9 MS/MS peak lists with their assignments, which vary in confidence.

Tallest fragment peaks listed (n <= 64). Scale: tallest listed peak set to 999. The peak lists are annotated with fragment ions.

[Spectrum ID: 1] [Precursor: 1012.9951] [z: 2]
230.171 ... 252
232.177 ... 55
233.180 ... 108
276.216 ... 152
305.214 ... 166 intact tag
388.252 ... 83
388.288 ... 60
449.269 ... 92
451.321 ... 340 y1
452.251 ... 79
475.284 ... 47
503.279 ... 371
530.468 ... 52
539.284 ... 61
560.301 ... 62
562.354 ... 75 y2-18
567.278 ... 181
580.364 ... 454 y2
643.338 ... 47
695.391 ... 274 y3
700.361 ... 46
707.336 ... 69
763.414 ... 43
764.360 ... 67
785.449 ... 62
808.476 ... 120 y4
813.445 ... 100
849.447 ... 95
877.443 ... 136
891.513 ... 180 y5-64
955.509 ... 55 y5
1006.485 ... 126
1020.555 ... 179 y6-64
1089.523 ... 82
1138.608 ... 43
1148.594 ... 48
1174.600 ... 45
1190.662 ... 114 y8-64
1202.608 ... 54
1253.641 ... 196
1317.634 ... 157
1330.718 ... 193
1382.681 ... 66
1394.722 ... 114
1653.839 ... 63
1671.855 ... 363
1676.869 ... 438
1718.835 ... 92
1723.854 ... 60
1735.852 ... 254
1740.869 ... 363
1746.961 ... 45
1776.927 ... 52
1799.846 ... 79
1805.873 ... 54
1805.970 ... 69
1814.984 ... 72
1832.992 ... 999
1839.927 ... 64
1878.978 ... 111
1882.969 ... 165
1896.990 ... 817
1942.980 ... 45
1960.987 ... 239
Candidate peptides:
  [TMTpro]-M[Dioxidation]DGMGIEM[Oxidation]IDEK[TMTpro] (long shot, 20%)
  [TMTpro]-MDGM[Dioxidation]GIEM[Oxidation]IDEK[TMTpro] (long shot, 15%)
  something unlisted (likely, 65%)
The fragments leave the site open.

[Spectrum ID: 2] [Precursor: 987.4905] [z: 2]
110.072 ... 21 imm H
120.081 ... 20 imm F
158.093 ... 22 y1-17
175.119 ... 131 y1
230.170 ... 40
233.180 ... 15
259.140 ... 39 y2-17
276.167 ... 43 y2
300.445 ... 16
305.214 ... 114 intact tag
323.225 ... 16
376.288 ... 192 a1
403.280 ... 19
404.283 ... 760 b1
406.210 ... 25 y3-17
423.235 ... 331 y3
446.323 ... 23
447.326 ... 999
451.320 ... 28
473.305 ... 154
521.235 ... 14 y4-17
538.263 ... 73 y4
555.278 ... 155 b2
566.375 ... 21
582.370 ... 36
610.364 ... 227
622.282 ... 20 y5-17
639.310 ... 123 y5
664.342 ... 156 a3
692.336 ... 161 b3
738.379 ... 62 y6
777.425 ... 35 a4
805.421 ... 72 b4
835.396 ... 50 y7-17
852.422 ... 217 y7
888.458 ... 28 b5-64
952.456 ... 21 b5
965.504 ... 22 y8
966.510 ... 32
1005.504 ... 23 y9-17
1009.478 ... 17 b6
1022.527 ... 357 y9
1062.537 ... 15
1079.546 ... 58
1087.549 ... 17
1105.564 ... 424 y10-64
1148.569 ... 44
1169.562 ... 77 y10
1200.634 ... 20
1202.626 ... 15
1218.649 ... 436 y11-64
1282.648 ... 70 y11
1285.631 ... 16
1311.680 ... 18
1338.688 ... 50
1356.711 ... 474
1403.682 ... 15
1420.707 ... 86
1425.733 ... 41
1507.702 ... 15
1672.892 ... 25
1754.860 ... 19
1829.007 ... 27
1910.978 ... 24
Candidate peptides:
  [+304.2071]-VC[+47.9847]HLM[+15.9949]GINVTDFTR (toss-up, 40%)
  something unlisted (toss-up, 60%)

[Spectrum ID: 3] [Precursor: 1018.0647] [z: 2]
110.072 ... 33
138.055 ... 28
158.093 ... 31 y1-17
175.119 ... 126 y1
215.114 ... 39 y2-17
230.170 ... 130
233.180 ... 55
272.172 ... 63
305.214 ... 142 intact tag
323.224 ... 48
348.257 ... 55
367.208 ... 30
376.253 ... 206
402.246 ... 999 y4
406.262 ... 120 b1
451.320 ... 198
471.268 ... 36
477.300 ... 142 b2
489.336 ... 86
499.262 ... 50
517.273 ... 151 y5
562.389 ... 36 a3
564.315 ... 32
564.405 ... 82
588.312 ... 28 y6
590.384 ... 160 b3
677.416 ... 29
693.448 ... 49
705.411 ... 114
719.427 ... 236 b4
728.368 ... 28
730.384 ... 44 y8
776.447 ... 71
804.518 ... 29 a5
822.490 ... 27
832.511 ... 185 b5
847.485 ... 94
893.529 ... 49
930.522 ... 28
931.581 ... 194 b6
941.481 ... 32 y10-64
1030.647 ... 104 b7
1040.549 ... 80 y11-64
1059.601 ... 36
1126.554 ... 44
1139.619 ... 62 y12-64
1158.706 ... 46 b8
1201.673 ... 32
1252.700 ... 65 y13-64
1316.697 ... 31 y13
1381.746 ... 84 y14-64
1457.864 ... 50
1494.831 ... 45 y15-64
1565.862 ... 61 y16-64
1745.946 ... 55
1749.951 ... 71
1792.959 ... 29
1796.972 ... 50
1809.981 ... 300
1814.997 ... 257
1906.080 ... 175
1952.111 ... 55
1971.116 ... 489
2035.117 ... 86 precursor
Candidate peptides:
  [TMTpro]-TAIEIVVQM[Oxidation]AAAN[Deamidated]GIGR (near certain, 99%)
Modified residues: a TMTpro tag on the N-terminus, oxidation on M9 and deamidation on N13 | Intensity explained: 51%

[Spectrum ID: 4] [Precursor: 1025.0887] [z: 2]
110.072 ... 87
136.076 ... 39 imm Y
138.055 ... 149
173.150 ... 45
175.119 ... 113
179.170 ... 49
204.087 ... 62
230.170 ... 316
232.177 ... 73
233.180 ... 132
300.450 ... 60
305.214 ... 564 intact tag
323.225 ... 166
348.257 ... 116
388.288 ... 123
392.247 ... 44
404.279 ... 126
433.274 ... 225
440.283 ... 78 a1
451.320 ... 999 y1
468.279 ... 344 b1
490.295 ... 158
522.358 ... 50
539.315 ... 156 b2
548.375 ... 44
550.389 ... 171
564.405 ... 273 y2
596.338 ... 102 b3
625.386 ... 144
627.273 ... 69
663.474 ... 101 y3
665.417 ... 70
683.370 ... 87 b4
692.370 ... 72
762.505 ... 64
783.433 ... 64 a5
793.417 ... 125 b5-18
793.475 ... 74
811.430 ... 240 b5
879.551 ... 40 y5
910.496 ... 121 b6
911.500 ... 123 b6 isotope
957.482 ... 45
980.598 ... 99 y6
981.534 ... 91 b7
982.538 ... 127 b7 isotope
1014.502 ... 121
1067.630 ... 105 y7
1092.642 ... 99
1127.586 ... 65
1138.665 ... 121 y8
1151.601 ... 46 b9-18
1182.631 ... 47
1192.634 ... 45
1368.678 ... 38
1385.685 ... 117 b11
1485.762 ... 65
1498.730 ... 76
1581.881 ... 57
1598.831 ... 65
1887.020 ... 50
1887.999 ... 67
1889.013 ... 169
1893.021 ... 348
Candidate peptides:
  [TMTpro]-YAGSQVASTSEVLK[TMTpro] selected as M+1 (very likely, 90%)
Modified residues: a TMTpro tag on the N-terminus and a TMTpro tag on K14 | Intensity explained: 50%

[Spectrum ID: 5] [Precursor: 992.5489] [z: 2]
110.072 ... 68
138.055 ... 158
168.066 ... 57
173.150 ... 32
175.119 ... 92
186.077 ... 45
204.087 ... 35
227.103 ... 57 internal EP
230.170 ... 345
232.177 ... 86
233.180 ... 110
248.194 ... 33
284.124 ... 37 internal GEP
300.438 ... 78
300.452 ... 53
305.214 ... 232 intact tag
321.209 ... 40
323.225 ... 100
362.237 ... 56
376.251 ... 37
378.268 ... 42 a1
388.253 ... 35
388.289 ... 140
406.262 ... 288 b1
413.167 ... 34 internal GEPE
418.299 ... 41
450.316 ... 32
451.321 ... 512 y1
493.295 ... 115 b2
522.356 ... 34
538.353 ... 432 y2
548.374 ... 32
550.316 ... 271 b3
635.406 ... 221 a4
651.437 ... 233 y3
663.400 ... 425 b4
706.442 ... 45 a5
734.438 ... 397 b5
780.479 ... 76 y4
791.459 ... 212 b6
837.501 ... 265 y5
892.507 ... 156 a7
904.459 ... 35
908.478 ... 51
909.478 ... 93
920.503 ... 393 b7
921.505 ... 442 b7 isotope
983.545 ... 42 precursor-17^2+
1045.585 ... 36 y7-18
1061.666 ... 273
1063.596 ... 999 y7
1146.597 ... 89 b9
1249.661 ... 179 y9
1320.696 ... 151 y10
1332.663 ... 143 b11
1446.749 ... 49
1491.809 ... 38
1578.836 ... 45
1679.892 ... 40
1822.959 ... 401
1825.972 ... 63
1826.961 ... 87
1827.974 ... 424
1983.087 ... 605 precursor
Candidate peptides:
  [TMTpro]-TSGLAGEPEGELSK[TMTpro] selected as M+1 (near certain, 99%)
Modified residues: a TMTpro tag on the N-terminus and a TMTpro tag on K14 | Intensity explained: 68%

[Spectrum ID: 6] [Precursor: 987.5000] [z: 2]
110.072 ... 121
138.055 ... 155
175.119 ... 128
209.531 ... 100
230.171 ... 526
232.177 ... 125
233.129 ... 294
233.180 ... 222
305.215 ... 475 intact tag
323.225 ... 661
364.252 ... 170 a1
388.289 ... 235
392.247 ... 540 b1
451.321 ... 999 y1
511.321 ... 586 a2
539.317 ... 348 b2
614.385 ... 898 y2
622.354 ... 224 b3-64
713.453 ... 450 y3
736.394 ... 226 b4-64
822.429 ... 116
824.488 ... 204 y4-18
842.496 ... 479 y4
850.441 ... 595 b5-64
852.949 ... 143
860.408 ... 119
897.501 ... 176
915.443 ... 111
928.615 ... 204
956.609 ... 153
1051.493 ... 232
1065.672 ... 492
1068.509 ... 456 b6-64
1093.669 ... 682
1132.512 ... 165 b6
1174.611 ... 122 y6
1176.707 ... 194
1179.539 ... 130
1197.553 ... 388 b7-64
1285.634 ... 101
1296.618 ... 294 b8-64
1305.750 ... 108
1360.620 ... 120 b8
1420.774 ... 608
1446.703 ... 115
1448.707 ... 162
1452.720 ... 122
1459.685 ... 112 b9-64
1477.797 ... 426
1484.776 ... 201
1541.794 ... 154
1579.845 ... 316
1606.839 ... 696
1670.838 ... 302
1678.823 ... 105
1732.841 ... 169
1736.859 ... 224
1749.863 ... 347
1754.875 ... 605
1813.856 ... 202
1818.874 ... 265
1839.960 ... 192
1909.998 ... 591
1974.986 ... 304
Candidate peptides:
  [TMTpro]-SFM[Oxidation]NNW[Dioxidation]EVYK[TMTpro] (very likely, 90%)
Modified residues: a TMTpro tag on the N-terminus, oxidation on M3, dioxidation on W6 and a TMTpro tag on K10 | Intensity explained: 40%

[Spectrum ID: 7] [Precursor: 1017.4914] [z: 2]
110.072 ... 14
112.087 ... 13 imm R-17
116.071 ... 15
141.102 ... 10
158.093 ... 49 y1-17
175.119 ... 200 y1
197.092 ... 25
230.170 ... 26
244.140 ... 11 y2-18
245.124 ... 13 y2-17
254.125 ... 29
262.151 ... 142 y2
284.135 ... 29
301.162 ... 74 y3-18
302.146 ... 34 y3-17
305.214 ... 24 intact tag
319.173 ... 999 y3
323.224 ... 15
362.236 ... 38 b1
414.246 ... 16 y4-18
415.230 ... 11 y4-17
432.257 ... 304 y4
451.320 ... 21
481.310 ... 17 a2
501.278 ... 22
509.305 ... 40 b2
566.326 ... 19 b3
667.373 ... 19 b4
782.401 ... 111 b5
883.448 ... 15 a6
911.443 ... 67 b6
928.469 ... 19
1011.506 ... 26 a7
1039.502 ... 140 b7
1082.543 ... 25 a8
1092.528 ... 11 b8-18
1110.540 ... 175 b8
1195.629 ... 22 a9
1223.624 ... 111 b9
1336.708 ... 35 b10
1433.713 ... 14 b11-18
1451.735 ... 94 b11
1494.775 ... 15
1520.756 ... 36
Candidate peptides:
  [+304.2071]-GFGTDEQAIIDC[+47.9847]LGSR (toss-up, 40%)
  something unlisted (toss-up, 60%)

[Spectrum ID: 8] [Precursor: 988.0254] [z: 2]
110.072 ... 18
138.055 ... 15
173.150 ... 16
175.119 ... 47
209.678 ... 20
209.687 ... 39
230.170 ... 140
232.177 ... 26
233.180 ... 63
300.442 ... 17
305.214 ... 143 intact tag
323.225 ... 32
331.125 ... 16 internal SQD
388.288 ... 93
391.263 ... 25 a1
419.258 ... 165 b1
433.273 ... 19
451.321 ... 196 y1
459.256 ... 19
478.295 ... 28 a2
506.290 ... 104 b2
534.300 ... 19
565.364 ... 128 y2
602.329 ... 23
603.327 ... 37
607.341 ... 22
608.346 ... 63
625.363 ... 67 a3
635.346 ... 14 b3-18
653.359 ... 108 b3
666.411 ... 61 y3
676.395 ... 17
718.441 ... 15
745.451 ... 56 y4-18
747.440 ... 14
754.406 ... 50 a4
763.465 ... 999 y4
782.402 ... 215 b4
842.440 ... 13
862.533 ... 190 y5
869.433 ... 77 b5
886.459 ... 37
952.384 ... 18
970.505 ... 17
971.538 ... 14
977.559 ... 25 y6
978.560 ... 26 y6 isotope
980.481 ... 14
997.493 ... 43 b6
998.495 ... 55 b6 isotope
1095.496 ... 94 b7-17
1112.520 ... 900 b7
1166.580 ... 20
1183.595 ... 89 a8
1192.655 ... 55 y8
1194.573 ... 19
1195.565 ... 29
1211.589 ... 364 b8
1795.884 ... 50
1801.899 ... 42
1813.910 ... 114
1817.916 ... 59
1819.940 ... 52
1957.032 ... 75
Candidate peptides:
  [TMTpro]-NSFESQDVPTNK[TMTpro] selected as M+1 (near certain, 99%)
Modified residues: a TMTpro tag on the N-terminus and a TMTpro tag on K12 | Intensity explained: 76%

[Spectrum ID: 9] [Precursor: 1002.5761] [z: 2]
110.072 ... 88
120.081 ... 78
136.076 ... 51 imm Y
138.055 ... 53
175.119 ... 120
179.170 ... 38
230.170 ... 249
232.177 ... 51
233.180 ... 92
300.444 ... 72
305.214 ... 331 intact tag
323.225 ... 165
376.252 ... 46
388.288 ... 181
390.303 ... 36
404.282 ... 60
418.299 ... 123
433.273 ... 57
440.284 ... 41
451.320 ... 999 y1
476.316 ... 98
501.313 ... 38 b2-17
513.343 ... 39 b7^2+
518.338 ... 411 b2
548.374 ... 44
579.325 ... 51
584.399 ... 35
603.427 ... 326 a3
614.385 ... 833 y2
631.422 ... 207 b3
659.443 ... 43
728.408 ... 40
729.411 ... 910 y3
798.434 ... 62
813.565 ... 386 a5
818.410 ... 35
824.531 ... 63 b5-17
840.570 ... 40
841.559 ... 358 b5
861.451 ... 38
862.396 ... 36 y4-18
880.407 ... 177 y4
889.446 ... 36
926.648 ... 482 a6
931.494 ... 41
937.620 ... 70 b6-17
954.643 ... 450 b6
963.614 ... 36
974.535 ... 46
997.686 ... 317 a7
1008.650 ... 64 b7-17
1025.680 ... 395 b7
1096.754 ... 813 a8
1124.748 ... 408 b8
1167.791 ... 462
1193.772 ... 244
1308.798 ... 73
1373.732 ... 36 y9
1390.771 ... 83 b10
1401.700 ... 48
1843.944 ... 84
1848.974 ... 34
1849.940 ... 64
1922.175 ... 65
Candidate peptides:
  [+304.2071]-GRLPLLAVC[+47.9847]DYK[+304.2071] (toss-up, 40%)
  something unlisted (toss-up, 60%)

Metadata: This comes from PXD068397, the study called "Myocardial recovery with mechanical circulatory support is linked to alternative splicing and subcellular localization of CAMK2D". The sample is from Homo sapiens. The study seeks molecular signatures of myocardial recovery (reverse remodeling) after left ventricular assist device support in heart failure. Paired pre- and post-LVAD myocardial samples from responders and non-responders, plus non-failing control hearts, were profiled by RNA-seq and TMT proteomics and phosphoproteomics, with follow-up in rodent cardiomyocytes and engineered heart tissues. The protease used was trypsin. Analysis was carried out on Q Exactive HF-X. Note that fragments of known charge are reported as if singly charged.